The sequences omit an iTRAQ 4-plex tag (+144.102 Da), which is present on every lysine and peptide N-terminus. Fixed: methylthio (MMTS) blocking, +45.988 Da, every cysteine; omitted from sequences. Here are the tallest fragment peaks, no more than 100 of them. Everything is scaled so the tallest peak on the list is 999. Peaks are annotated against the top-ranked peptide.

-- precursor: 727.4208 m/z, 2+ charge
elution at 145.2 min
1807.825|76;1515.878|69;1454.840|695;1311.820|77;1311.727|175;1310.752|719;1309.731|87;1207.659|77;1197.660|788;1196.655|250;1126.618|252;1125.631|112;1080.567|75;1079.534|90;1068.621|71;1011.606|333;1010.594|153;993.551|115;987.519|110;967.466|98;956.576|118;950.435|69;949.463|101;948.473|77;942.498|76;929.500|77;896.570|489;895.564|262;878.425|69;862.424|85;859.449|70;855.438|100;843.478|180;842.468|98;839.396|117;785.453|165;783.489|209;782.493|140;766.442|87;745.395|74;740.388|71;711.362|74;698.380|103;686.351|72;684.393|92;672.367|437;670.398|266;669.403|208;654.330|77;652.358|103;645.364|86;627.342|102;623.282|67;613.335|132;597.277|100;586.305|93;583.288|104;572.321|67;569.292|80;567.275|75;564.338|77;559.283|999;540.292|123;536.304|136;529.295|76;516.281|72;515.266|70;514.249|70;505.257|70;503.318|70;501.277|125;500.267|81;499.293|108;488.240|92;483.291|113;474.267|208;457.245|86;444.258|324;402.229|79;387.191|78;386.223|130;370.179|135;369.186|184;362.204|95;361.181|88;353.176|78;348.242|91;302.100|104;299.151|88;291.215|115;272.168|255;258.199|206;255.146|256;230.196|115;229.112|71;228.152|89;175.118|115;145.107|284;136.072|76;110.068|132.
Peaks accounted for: 175.118: y1+ +R; 272.168: y2+ +P; 499.293: y4+ +IN; 669.403: y6+ +GL; 782.493: y7+ +I; 895.564: y8+ +L; 1010.594: y9+ +D; 1125.631: y10+ +D; 1196.655: y11+ +A; 444.258: b3+ +IAD; 559.283: b4+ +D; 672.367: b5+ +L; 785.453: b6+ +I; 842.468: b7+ +G; 255.146: y2-NH3+; 369.186: y3-NH3+; 230.196: a1+; 145.107: tag ion
Ranked matches:
* IADDLIGLINPR, 0.99
Mods: only the fixed ones; Theoretical neutral mass: 1452.8422 Da; Explained intensity: 29%; Backbone bonds with an ion: 10 of 11; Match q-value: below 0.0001; Precursor neutral mass: 1452.827 Da; Stretches of unproven order: I9-N10

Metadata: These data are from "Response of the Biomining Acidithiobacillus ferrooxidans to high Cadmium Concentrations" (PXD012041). The sample comes from Acidithiobacillus ferrooxidans ATCC 53993. Recorded for this sample: strain: ATCC 53993; material: cells; itraq mix: control (114), adapted to 100 mM CdSO4 (115), 60 min shock in 75 mM CdSO4 (116). Digestion was done with trypsin. Instrument | TripleTOF 5600.